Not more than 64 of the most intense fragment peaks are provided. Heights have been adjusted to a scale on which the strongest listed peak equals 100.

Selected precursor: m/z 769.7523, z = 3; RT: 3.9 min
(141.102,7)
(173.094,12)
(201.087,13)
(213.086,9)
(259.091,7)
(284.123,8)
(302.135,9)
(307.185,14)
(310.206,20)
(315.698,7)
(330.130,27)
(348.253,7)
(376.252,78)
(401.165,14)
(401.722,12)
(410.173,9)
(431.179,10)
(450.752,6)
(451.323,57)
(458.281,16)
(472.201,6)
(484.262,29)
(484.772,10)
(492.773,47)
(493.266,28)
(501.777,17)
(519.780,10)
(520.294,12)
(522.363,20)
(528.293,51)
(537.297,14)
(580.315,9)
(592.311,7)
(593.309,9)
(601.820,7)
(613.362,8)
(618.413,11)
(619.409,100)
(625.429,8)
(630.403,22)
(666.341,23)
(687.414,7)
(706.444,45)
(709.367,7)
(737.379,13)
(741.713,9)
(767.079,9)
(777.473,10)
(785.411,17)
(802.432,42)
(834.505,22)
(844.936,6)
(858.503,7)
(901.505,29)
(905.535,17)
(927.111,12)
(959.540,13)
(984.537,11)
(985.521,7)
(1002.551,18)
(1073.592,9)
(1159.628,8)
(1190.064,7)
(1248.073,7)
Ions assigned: 451.323 y1+; 522.363 y2+; 619.409 y3+; 310.206 y3++; 706.444 y4+; 777.473 y5+; 834.505 y6+; 905.535 y7+; 376.252 b1+; 315.698 b3++; 687.414 b4+; 802.432 b5+; 401.722 b5++; 901.505 b6+; 1002.551 b7+; 501.777 b7++; 1073.592 b8+; 537.297 b8++; 601.820 b9++; 666.341 b10++; 737.379 b12++; 844.936 b15++; 959.540 y8-NH3+; 613.362 b3-NH3+; 307.185 b3-NH3++; 785.411 b5-NH3+; 984.537 b7-H2O+; 985.521 b7-NH3+; 492.773 b7-H2O++; 493.266 b7-NH3++; 528.293 b8-H2O++; 593.309 b9-NH3++; 348.253 a1+; 173.094 int TA; 201.087 int AE; 259.091 int EE; 284.123 int TAE-H2O; 302.135 int TAE; 330.130 int AEE; 401.165 int AEEA; 431.179 int TAEE
Best match: (+304.21)-APR(+0.98)GDVTAEEAAGASPAK(+304.21), probability 0.60 / something else, probability 0.40

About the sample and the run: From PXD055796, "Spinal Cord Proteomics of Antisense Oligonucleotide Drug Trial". Organism of origin: Homo sapiens. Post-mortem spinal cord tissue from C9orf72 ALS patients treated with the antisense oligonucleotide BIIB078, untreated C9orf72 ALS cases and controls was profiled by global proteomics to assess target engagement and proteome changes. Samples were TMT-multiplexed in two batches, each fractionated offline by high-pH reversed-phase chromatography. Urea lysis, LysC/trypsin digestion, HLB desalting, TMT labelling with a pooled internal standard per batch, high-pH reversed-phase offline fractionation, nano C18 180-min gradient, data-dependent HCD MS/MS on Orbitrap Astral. The enzyme used for digestion was trypsin. Instrument = Orbitrap Astral; fragmentation = HCD.